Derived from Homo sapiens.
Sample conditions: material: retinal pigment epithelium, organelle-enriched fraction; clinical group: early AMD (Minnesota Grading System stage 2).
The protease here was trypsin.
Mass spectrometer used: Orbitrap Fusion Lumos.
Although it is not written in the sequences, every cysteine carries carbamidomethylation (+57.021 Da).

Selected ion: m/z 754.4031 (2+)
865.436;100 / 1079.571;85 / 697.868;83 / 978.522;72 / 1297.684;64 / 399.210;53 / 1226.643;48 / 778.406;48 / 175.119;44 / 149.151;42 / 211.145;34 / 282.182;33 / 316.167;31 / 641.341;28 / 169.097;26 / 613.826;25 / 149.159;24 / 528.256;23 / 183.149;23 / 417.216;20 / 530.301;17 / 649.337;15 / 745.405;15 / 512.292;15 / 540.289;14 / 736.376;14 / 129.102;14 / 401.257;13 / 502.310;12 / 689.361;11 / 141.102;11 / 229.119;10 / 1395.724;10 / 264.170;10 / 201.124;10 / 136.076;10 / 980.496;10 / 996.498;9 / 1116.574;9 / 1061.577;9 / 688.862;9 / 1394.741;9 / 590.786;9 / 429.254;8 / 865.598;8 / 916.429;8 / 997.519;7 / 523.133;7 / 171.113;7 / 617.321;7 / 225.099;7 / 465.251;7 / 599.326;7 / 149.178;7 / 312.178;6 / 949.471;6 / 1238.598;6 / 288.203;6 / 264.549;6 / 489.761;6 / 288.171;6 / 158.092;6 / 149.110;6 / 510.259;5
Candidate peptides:
1) LPAFTLSHLESHR (prob. 0.99)
Chemical formula: C68H106N20O19
Calculated monoisotopic mass: 1506.7943 Da
Share of listed intensity explained: 80%
Bond coverage: 12 of 12
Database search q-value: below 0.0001
Protein: BOS complex subunit NCLN (NCLN, Q969V3)
Measured neutral mass: 1506.792 Da
Marked peaks: {"y7": 865.436, "y9": 1079.571, "y12^2+": 697.868, "y8": 978.522, "y11": 1297.684, "y3": 399.210, "y10": 1226.643, "y6": 778.406, "y1": 175.119, "b2": 211.145, "b3": 282.182, "int PAF": 316.167, "y5": 641.341, "int PA": 169.097, "y10^2+": 613.826, "y4": 528.256, "a2": 183.149, "int PAFT": 417.216, "b5": 530.301, "y11^2+": 649.337, "p-H2O^2+": 745.405, "b5-H2O": 512.292, "y9^2+": 540.289, "a4": 401.257, "a5": 502.310, "y12-NH3^2+": 689.361, "int PA-CO": 141.102, "b3-H2O": 264.170, "int LS": 201.124, "y9-H2O": 1061.577, "y12-H2O^2+": 688.862, "y12": 1394.741, "b4": 429.254, "int SH": 225.099, "y2": 312.178, "y8^2+": 489.761, "y1-NH3": 158.092}